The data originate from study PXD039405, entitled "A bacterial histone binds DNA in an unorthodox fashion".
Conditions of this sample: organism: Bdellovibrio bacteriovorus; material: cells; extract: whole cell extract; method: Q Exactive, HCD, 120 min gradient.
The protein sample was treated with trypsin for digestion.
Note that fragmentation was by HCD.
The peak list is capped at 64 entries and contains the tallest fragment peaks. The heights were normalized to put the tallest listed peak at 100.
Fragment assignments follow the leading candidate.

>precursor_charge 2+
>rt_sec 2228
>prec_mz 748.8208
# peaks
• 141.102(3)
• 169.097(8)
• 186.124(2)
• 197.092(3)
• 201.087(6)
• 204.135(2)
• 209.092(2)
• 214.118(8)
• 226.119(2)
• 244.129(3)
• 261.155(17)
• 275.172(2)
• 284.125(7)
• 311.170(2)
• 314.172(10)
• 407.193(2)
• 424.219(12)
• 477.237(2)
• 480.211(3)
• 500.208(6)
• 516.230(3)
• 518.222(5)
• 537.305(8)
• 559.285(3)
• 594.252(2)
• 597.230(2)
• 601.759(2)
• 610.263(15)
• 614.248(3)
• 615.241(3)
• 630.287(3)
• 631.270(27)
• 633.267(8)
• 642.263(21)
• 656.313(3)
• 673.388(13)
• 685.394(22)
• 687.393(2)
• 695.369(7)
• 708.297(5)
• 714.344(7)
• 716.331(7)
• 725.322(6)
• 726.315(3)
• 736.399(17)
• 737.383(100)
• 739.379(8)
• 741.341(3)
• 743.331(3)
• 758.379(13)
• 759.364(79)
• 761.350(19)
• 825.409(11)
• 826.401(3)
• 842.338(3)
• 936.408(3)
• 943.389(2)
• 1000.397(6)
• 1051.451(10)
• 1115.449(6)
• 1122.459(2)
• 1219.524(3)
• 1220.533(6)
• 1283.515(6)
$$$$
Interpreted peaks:
y2	204.135
y4	480.211
y5	594.252
y7	842.338
y8	943.389
y9	1000.397
y10	1115.449
y12	1283.515
y12++	642.263
b2	214.118
b3	311.170
y9-CH4SO	936.408
y12-CH4SO	1219.524
y12-CH4SO++	610.263
y12-H2O++	633.267
b2-NH3	197.092
a2	186.124
ID: VNPADGTM(ox)TNM(ox)EGK, very likely, 90%
Elemental formula: C58H97N17O25S2; Theoretical neutral mass: 1495.6283 Da; Observed mass: 1495.627 Da; Stretches of unproven order: V1-N2, M8-T9, M11-E12, G13-K14